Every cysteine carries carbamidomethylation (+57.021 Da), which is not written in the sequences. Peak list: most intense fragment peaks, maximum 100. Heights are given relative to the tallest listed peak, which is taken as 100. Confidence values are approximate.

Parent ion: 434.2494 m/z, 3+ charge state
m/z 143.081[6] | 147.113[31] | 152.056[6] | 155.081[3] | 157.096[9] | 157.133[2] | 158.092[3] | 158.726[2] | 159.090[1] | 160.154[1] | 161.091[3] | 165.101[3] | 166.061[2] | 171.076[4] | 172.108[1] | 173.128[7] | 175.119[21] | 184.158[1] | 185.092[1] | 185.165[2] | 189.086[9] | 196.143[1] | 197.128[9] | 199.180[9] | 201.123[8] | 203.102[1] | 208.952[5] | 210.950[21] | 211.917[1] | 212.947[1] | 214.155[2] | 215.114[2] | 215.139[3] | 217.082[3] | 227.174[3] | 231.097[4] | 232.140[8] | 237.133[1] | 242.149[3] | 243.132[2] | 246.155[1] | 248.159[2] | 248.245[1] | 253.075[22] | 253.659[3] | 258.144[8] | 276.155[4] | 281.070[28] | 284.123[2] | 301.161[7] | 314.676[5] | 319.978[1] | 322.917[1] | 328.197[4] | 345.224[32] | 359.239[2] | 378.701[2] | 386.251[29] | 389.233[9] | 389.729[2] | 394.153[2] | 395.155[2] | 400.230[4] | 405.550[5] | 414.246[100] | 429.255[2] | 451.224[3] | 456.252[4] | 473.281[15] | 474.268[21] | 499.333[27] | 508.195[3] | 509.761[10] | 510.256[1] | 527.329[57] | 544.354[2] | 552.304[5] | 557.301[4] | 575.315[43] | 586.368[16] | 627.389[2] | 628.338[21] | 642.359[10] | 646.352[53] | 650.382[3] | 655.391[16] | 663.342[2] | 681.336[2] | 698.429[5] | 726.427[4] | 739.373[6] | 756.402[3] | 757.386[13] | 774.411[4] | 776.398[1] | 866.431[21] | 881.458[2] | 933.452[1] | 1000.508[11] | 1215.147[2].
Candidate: RSGIIQATELGR
Estimated confidence: 99%
Modifications: none
Formula: C54H97N19O18
Calculated mass: 1299.7259 Da
Matched intensity: 60%
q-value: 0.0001
Source protein: U5 small nuclear ribonucleoprotein 200 kDa helicase (snrp-200, Q9U2G0)
Position in protein: 968-979
Species: Caenorhabditis elegans
Measured neutral mass: 1299.726 Da
Assigned peaks: 158.09: y1-NH3, 175.12: y1, 199.18: int II-CO, 203.10: int TE-CO, 214.16: int IQ-CO, 215.11: y2-NH3, 215.14: int EL-CO, 227.17: int II, 231.10: int TE, 232.14: y2, 242.15: int IQ, 243.13: int EL, 258.14: int SGI, 301.16: b3, 314.68: y6-H2O(2+), 328.20: b6(2+), 345.22: y3, 378.70: y7-H2O(2+), 386.25: a4, 414.25: b4, 456.25: y4-H2O, 474.27: y4, 499.33: a5, 527.33: b5, 557.30: y5-H2O, 575.32: y5, 627.39: a6, 628.34: y6-H2O, 646.35: y6, 655.39: b6, 698.43: a7, 726.43: b7, 756.40: y7-H2O, 757.39: y7-NH3, 774.41: y7

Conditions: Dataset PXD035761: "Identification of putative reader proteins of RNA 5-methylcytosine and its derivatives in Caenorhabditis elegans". This sample is of Caenorhabditis elegans origin. For digestion, trypsin was used. Data were collected on Q Exactive. Fragment m/z values are singly charged equivalents where a charge could be assigned, and as recorded otherwise.